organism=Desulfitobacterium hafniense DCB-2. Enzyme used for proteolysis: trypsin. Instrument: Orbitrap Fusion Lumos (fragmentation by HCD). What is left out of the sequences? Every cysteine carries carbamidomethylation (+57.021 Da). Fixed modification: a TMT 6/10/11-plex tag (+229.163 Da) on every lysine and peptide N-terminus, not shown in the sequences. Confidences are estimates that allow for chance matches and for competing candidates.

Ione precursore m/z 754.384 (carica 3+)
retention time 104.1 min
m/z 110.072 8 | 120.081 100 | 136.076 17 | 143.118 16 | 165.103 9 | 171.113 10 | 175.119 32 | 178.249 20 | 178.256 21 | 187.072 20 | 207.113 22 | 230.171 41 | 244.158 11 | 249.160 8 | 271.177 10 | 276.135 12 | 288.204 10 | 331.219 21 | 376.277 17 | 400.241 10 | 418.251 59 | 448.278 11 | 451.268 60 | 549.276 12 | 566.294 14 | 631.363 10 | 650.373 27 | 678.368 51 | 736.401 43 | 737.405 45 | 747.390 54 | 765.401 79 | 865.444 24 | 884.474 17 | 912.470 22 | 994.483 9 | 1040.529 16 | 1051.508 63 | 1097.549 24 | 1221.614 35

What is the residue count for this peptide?
Peptide length = 18 residues.

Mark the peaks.
y1 at 175.119; y2 at 288.204; y3 at 451.268; y4 at 566.294; y6 at 736.401; y7 at 865.444; y8 at 994.483; y9 at 1051.508; y11 at 1221.614; b1 at 331.219; b2 at 418.251; b4 at 678.368; b5 at 765.401; b6 at 912.470; b7 at 1040.529; b8 at 1097.549; y2-NH3 at 271.177; b2-H2O at 400.241; b5-H2O at 747.390; a4 at 650.373; a5 at 737.405; a6 at 884.474; int. GL-CO at 143.118; int. GL at 171.113; int. GE at 187.072; int. FQ at 276.135; immonium F at 120.081; immonium Y at 136.076; tag ion at 230.171

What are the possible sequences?
TSPYSFQGLGEEGIDYLR
Match confidence: 0.99
Lower-ranked matches: none close

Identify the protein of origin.
Phospho-2-dehydro-3-deoxyheptonate aldolase (Dhaf_1152, B8G0Z6), residues 66 to 83.

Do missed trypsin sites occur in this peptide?
Zero.

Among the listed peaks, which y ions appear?
y1, y2, y3, y4, y6, y7, y8, y9 and y11.